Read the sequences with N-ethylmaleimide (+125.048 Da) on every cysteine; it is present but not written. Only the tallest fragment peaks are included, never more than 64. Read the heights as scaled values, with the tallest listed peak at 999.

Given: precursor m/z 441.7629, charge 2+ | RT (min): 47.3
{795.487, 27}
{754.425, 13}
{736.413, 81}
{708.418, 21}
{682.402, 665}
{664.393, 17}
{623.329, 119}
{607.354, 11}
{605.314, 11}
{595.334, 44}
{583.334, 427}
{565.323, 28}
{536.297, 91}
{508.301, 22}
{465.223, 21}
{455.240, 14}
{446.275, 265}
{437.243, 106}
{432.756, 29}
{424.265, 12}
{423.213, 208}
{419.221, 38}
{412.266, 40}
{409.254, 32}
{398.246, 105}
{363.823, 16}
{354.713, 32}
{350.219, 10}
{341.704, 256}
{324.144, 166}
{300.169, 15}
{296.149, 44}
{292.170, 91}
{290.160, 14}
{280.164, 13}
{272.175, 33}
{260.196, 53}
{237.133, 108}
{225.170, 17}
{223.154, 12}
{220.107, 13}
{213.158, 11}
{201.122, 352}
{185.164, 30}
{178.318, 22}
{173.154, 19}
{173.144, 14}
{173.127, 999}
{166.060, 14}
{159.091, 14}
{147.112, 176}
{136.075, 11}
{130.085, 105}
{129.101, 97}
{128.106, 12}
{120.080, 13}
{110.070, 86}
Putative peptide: SLVHWLK
Estimated confidence: near certain, 99%
Bond coverage: 6 of 6; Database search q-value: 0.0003; Precursor neutral mass: 881.511 Da
Peaks accounted for: immonium H (110.070) | y1-H2O (129.101) | y1-NH3 (130.085) | y1 (147.112) | immonium W (159.091) | a2 (173.127) | LV-CO internal (185.164) | b2 (201.122) | LV internal (213.158) | VH internal (237.133) | y2 (260.196) | WL-CO internal (272.175) | y4++ (292.170) | HW-CO internal (296.149) | WL internal (300.169) | HW internal (324.144) | y5++ (341.704) | LVH internal (350.219) | y6++ (398.246) | VHW internal (423.213) | precursor-H2O++ (432.756) | y3 (446.275) | LVHW internal (536.297) | y4-H2O (565.323) | y4 (583.334) | a5 (595.334) | b5-H2O (605.314) | b5 (623.329) | y5 (682.402) | a6 (708.418) | b6 (736.413) | y6 (795.487)

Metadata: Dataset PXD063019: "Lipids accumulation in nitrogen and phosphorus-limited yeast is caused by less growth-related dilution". Species listed for the study: Yarrowia lipolytica and Rhodotorula toruloides. Conditions of this sample: strain: IFO0880; material: cells; method: label-free data-dependent acquisition, Orbitrap Fusion Lumos. Protease: trypsin. Ions fragmented via HCD.